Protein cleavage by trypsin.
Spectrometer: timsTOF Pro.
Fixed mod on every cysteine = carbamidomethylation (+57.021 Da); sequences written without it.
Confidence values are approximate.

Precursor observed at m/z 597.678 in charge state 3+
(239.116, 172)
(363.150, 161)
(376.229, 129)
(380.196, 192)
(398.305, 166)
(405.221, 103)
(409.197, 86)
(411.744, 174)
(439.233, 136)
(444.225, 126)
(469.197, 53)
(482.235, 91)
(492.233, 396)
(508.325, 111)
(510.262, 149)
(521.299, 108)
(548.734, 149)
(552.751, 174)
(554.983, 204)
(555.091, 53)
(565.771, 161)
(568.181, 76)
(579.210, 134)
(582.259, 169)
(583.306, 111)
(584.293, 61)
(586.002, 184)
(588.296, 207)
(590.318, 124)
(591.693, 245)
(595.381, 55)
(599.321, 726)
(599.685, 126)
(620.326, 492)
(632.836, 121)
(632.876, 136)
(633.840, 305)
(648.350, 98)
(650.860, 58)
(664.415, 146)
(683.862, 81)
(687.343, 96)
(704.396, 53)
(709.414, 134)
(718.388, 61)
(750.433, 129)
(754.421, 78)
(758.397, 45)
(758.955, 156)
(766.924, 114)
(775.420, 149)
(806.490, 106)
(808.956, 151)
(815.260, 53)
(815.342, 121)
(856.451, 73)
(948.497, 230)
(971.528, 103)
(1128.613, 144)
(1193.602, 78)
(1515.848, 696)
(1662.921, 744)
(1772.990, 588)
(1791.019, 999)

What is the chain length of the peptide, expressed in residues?
Residues: 16.

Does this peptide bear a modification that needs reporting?
No.

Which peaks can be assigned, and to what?
y4 at 492.233, y5 +K at 620.326, y7 +VH at 856.451, y11^2 at 632.836, y14^2 +ALT at 775.420, y15 +L at 1662.921, b6 at 664.415, b7^2 +S at 376.229, b8^2 +A at 411.744, b14 at 1515.848, precursor at 1791.019, int(LTHS) at 439.233, int(HKTD) at 482.235

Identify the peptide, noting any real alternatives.
KLALTHSALVHKTDEK (0.99)